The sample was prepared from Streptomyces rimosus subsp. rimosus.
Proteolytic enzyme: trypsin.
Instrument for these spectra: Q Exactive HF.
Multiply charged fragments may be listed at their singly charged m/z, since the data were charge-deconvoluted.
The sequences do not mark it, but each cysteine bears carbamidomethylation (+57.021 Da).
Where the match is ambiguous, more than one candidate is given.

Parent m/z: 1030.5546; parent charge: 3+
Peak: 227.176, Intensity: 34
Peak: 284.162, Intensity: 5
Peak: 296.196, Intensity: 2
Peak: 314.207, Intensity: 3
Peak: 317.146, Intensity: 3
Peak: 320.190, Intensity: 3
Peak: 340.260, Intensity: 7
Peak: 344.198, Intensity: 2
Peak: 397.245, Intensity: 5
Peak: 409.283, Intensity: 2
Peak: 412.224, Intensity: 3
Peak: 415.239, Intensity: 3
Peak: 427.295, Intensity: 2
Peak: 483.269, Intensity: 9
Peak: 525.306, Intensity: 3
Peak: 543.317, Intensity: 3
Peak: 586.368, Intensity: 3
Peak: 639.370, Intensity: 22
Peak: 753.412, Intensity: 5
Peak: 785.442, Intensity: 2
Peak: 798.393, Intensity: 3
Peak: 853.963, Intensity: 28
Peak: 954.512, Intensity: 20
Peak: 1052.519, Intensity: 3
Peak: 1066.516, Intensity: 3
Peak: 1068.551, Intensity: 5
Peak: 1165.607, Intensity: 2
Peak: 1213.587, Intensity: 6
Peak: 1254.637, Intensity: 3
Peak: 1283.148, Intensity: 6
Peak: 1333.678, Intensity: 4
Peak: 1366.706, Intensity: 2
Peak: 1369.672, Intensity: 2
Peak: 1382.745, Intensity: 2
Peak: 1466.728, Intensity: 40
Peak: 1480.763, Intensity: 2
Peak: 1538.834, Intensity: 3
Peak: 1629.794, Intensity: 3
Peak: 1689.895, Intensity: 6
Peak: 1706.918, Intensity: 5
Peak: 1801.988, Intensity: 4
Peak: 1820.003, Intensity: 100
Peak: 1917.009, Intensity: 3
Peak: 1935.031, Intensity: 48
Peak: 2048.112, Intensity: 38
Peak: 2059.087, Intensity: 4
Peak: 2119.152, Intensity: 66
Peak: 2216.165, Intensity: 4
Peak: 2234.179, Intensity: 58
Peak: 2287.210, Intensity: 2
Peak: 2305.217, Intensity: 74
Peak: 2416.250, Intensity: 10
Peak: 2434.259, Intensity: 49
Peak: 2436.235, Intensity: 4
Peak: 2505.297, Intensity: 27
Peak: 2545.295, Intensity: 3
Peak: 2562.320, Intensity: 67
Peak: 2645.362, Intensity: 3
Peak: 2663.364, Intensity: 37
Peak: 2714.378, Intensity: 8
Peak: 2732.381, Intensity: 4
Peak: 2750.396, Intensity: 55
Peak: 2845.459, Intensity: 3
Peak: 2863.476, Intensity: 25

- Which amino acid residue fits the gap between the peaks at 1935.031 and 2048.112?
  Observed difference: 113.081. Matching residue: leucine or isoleucine (L/I). Residue mass: 113.084.

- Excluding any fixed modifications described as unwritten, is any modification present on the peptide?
  Negative.

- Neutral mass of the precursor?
  From (m/z − 1.00728) × 3 we get 3088.642 Da.

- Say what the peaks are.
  [(483.269, "y(5)"), (639.370, "y(6) +R"), (320.190, "y(6)²⁺"), (954.512, "y(9) +VTD"), (1382.745, "y(13)"), (1538.834, "y(15) +GV"), (1706.918, "y(17) +PA"), (853.963, "y(17)²⁺"), (1820.003, "y(18) +L"), (1935.031, "y(19) +D"), (2048.112, "y(20) +L"), (2119.152, "y(21) +A"), (2234.179, "y(22) +D"), (2305.217, "y(23) +A"), (2434.259, "y(24) +E"), (2505.297, "y(25) +A"), (2562.320, "y(26) +G"), (2663.364, "y(27) +T"), (2750.396, "y(28) +S"), (2863.476, "y(29) +L"), (227.176, "b(2) +IL"), (340.260, "b(3) +L"), (427.295, "b(4) +S"), (785.442, "b(8)"), (1052.519, "y(10)-NH3"), (1165.607, "y(11)-NH3"), (1801.988, "y(18)-H2O"), (1917.009, "y(19)-H2O"), (2216.165, "y(22)-H2O"), (2287.210, "y(23)-H2O"), (2416.250, "y(24)-H2O"), (2545.295, "y(26)-NH3"), (2645.362, "y(27)-H2O"), (2732.381, "y(28)-H2O"), (1366.706, "y(28)-H2O²⁺"), (2845.459, "y(29)-H2O"), (409.283, "b(4)-H2O"), (1689.895, "b(18)-H2O"), (296.196, "internal-LLS-H2O"), (314.207, "internal-LLS"), (317.146, "internal-STGA"), (525.306, "internal-PAGVTV")]

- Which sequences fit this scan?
  1) ILLSTGAEADALDLPAGVTVIDVTDRPGPGR	0.99

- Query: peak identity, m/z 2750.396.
  Peak at m/z 2750.396, assigned y(28): the last 28 residues (STGAEADALDLPAGVTVIDVTDRPGPGR), charge 1+.